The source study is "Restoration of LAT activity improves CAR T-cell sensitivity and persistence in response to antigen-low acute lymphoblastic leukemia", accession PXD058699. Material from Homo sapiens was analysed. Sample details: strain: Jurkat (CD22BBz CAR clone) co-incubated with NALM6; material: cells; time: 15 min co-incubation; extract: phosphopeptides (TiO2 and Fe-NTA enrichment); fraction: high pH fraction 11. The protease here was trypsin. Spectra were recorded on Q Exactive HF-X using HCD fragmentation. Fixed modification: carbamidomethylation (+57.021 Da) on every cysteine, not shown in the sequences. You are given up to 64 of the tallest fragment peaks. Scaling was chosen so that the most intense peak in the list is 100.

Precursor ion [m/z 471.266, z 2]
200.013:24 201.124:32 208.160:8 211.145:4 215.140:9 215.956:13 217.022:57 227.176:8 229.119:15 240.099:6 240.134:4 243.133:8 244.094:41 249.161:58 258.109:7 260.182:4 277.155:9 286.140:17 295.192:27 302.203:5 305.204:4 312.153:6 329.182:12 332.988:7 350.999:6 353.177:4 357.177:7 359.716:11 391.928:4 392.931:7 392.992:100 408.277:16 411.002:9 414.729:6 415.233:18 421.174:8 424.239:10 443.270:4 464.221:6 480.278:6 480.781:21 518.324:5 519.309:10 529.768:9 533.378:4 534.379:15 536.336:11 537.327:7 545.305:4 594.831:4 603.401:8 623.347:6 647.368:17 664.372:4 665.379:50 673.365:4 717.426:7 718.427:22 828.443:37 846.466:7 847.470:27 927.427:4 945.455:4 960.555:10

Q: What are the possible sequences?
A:
#1 LYEQLSGK[Label:2H(4)] | high, 99%

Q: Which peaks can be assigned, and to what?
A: 208.160 = y2, 249.161 = a2, 277.155 = b2, 295.192 = y3, 329.182 = internal-QLS, 408.277 = y4, 414.729 = y7++, 421.174 = internal-YEQ, 518.324 = y5-H2O, 519.309 = y5-NH3, 536.336 = y5, 647.368 = y6-H2O, 665.379 = y6, 828.443 = y7

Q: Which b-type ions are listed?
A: b2.

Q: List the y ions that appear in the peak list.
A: y2, y3, y4, y5, y6 and y7.

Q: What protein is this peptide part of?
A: Phosphatidylethanolamine-binding protein 1 (PEBP1, P30086), residues 180 to 187.